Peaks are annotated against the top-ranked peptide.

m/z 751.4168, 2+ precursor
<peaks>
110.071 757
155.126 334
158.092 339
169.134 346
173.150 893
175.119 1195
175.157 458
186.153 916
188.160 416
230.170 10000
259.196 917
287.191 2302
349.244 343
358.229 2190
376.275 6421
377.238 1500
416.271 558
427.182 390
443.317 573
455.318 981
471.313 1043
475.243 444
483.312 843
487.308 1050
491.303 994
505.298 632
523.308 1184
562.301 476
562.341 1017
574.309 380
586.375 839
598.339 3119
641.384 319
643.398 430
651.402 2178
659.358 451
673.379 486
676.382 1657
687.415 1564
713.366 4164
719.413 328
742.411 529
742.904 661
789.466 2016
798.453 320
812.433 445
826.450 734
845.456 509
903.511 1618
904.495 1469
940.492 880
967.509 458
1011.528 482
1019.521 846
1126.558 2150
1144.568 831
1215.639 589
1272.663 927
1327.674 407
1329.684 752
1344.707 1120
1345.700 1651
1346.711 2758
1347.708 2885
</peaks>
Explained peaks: y1 at 376.275, y2 at 491.303, y3 at 562.341, y4 at 676.382, y5 at 789.466, y6 at 904.495, y7 at 1019.521, y9 at 1215.639, b1 at 287.191, b3 at 483.312, b4 at 598.339, b5 at 713.366, b6 at 826.450, b7 at 940.492, b8 at 1011.528, b9 at 1126.558, y4-NH3 at 659.358, a1 at 259.196, a3 at 455.318, a6 at 798.453, prec-H2O^2+ at 742.411, prec-NH3^2+ at 742.904, PVDD internal at 427.182, cleaved tag at 230.170
ID: [TMT6plex]-GPVDDINADK[TMT6plex] (99%)
Modified residues: a TMT 6/10/11-plex tag on the N-terminus and a TMT 6/10/11-plex tag on K10
Mass error: +0.1 ppm
Matched intensity: 55%
Bond coverage: 8 of 9
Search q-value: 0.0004
Source protein: IST1 homolog (Ist1, A0A8I6AJP9)
Observed mass: 1500.819 Da
Residues the ladder does not order: P2-V3

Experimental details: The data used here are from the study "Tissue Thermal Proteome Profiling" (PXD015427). Species: Rattus norvegicus. The digest was prepared with trypsin. Tandem mass spectra were obtained on Q Exactive by means of HCD fragmentation.